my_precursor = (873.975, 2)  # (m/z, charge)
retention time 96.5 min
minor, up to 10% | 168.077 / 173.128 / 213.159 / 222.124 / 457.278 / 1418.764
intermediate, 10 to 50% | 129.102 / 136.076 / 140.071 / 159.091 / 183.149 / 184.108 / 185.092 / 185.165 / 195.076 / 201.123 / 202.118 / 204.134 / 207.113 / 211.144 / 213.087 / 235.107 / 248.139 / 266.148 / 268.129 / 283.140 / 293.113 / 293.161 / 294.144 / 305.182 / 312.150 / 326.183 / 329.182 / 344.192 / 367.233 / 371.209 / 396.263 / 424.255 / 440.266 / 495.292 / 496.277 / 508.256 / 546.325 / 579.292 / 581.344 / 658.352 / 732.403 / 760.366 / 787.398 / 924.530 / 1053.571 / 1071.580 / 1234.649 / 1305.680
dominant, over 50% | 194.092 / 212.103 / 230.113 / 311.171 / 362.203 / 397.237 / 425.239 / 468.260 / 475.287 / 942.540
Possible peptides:
  QTVIAYEPIWAIGTGK (confidence 99%)
Mods: none; Chemical formula: C82H127N19O23; Calculated monoisotopic mass: 1745.9352 Da; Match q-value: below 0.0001; Protein: Triosephosphate isomerase (tpiA, A0A0B6AIL8); Location: 161-176; Species: Priestia megaterium; Precursor neutral mass: 1745.935 Da
Fragment matches:
y1-H2O: 129.10
imm Y: 136.08
imm W: 159.09
internal TV-CO: 173.13
internal PI-CO: 183.15
internal VI-CO: 185.17
internal TV: 201.12
a2: 202.12
y2: 204.13
internal AY-CO: 207.11
internal PI: 211.14
b2-H2O: 212.10
b2-NH3: 213.09
internal VI: 213.16
b2: 230.11
internal AY: 235.11
internal YE: 293.11
y3: 305.18
b3-H2O: 311.17
b3: 329.18
y4-H2O: 344.19
y4: 362.20
internal IWA: 371.21
b4-H2O: 424.26
b4-NH3: 425.24
y5-H2O: 457.28
internal PIWA: 468.26
y5: 475.29
b5-H2O: 495.29
b5-NH3: 496.28
y6: 546.33
internal PIWAI: 581.34
b6-H2O: 658.35
y7: 732.40
b7-H2O: 787.40
y9-H2O: 924.53
y9: 942.54
y10-H2O: 1053.57
y10: 1071.58
y11: 1234.65
y12: 1305.68
y13: 1418.76

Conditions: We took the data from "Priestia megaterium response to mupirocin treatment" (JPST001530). Organism of origin: Priestia megaterium NBRC 15308 = ATCC 14581. Sample details: strain: NBRC 15308 (ATCC 14581). Enzyme: trypsin. Mass spectrometer: Q Exactive.